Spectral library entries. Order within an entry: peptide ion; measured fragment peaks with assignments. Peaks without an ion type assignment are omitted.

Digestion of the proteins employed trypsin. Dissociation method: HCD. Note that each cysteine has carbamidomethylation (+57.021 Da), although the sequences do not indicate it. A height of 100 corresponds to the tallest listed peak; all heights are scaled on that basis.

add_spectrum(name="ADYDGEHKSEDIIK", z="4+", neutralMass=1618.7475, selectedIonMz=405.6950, mz=np.array([129.102,130.086,136.076,147.113,159.077,187.072,187.144,260.197,485.274,578.302,635.819,704.384,832.474]), intensity=np.array([100,35,97,56,20,11,10,20,21,28,55,12,10]), ion=["y1-H2O","y1-NH3","Imm-Y","y1","a2","b2","y3^2","y2","y8^2","y10^2","y11^2","y6","y7"])
ID confidence: 99%